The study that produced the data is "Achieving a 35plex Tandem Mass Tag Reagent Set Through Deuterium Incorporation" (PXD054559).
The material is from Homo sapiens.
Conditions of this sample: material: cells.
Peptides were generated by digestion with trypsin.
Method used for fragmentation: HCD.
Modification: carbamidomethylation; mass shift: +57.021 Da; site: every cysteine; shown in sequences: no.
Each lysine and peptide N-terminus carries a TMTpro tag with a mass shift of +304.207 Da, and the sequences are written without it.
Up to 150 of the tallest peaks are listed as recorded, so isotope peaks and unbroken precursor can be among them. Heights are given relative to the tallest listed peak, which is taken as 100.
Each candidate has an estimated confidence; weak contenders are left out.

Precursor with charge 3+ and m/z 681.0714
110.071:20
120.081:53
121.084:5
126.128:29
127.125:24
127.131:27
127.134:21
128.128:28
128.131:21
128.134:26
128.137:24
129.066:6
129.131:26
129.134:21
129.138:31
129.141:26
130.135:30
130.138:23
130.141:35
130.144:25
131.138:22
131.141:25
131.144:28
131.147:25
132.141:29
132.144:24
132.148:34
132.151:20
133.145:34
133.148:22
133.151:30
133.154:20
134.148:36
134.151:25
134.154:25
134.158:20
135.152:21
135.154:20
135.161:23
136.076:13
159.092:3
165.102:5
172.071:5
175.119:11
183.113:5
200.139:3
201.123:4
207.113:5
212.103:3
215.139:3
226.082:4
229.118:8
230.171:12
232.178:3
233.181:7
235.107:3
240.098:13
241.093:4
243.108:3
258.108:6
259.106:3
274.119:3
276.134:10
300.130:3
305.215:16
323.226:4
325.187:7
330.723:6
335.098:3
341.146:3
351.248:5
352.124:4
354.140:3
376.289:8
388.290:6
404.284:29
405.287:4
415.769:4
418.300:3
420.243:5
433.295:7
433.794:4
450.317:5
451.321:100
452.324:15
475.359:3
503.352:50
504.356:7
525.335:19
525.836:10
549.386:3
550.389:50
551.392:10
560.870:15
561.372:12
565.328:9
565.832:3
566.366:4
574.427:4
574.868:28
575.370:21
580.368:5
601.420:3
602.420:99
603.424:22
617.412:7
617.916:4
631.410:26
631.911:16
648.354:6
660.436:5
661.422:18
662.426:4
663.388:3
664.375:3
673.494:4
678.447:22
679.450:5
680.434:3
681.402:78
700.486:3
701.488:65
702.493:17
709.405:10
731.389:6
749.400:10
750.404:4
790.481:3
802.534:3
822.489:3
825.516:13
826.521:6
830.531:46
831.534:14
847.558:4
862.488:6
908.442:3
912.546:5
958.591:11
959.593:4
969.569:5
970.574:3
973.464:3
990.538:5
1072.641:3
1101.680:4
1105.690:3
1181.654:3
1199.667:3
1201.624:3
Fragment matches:
120.081 → Imm-F
121.084 → Imm-F M+1
126.128 → reporter ion
127.125 → reporter ion
127.131 → reporter ion
127.134 → reporter ion
128.128 → reporter ion
128.131 → reporter ion
128.134 → reporter ion
128.137 → reporter ion
129.131 → reporter ion
129.134 → reporter ion
129.138 → reporter ion
129.141 → reporter ion
130.135 → reporter ion
130.138 → reporter ion
130.141 → reporter ion
130.144 → reporter ion
131.138 → reporter ion
131.141 → reporter ion
131.144 → reporter ion
131.147 → reporter ion
132.141 → reporter ion
132.144 → reporter ion
132.148 → reporter ion
132.151 → reporter ion
133.145 → reporter ion
133.148 → reporter ion
133.151 → reporter ion
133.154 → reporter ion
134.148 → reporter ion
134.151 → reporter ion
134.154 → reporter ion
134.158 → reporter ion
135.152 → reporter ion
135.154 → reporter ion
135.161 → reporter ion
172.071 → int(NG)
201.123 → int(VE-CO)
207.113 → int(SF-CO)
229.118 → int(VE)
235.107 → int(SF)
240.098 → int(EQ-H2O)
241.093 → int(NGS-H2O)
243.108 → int(QN)
258.108 → int(EQ)
259.106 → int(NGS)
276.134 → int(FQ)
300.130 → int(QNG)
305.215 → tag ion
376.289 → a1+
404.284 → b1+
405.287 → b1+ M+1
451.321 → y1+
452.324 → y1+ M+1
475.359 → a2+
503.352 → b2+
504.356 → b2+ M+1
550.389 → y2+
551.392 → y2+ M+1
574.427 → a3+
602.420 → b3+
603.424 → b3+ M+1
660.436 → y3-H2O+
661.422 → y3-NH3+
662.426 → y3-NH3+ M+1
673.494 → a4+
678.447 → y3+
679.450 → y3+ M+1
701.488 → b4+
702.493 → b4+ M+1
802.534 → a5+
825.516 → y4+
826.521 → y4+ M+1
830.531 → b5+
831.534 → b5+ M+1
912.546 → y5+
958.591 → b6+
959.593 → b6+ M+1
969.569 → y6+
970.574 → y6+ M+1
1072.641 → b7+
1199.667 → b9-NH3+
Leading candidate: VVVVEQNGSFQVK
How sure: 0.99
Mods: only the fixed ones | Elemental formula: C80[13C]14H155N19[15N]4O26 | Calculated mass: 2040.1865 Da | Precursor error: +2.9 ppm | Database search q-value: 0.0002 | Organism: Homo sapiens | Precursor neutral mass: 2040.192 Da | Order taken from the database: none